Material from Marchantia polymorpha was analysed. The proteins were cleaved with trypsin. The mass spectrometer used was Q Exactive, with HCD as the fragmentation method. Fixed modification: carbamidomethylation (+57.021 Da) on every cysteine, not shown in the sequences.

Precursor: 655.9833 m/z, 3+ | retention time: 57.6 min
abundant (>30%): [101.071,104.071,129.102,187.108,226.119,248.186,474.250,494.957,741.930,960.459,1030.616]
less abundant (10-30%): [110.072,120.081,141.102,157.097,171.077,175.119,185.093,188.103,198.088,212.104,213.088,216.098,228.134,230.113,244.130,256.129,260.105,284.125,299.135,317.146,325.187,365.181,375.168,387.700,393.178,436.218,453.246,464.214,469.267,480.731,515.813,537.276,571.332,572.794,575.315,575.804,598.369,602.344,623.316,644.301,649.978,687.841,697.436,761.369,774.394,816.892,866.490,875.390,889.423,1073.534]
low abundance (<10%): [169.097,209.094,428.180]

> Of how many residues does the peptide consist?
18 amino acid residues.

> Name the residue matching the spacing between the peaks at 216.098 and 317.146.
The difference is 101.048, which corresponds to threonine (T), residue mass 101.048.

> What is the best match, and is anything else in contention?
QSTQFETAIADGDKPAMR
Conf.: 0.99
Also possible: none

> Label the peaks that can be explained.
101.07 a1
120.08 imm F
175.12 y1
188.10 a2
198.09 b2-H2O
216.10 b2
299.14 b3-H2O
317.15 b3
387.70 y7++
428.18 b4-NH3
464.21 STQF internal
474.25 y4
480.73 y9++
537.28 y10++
572.79 y11++
602.34 y5
623.32 y12++
649.98 prec-H2O+++
687.84 y13++
761.37 y14++
774.39 y7
816.89 y15-NH3++
875.39 b8-H2O
889.42 y8
960.46 y9
1073.53 y10

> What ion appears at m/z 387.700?
Assignment for m/z 387.700: y7++, i.e. the last 7 residues (GDKPAMR), charge 2+.

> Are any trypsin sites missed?
Missed cleavages: none.

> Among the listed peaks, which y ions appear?
y1, y4, y5, y7, y8, y9, y10, y11, y12, y13 and y14.